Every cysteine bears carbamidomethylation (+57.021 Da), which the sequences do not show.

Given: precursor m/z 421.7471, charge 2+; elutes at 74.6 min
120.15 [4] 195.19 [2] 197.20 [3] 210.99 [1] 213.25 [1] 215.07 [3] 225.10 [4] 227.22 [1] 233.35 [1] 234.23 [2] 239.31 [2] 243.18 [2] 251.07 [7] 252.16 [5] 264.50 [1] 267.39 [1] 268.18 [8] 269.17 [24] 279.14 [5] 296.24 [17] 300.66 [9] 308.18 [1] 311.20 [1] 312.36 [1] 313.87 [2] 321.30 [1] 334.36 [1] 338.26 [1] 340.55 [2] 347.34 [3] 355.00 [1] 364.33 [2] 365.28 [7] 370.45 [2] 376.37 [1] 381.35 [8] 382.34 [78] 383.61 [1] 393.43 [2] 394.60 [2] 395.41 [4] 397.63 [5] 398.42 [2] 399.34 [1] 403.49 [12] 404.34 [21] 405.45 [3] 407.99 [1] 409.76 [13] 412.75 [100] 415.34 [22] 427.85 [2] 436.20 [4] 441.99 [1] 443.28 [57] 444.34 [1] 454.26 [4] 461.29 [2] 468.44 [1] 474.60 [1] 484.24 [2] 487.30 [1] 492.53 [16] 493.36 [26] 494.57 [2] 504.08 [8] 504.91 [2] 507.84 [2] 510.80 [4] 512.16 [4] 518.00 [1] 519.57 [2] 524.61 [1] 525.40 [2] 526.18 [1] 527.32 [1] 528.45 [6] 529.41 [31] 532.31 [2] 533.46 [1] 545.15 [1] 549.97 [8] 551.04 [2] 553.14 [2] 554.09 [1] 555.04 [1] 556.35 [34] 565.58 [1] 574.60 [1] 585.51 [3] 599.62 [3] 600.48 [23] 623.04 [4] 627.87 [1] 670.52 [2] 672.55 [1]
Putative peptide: ELAFLNK[Label:13C(6)15N(2)] - 95%
Precursor error: +0.9 ppm | Bonds covered: 4 of 6 | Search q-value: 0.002 | Measured neutral mass: 841.480 Da | Order not shown by the fragments: E1-L2, N6-K7
Peak assignments:
120.15 → Imm-F
215.07 → a2
225.10 → b2-18
269.17 → y2
296.24 → b3-18
300.66 → y5^2
364.33 → y3-18
365.28 → y3-17
382.34 → y3
412.75 → p-18^2
443.28 → b4-18
444.34 → b4-18 iso1
529.41 → y4
556.35 → b5-18
600.48 → y5

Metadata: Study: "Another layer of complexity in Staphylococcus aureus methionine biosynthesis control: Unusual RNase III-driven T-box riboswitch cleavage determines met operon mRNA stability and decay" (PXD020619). Source organism: Staphylococcus aureus subsp. aureus str. Newman. Digestion: trypsin. Dissociation method: CID. Fragments were measured at unit resolution, so match them within 0.5 m/z.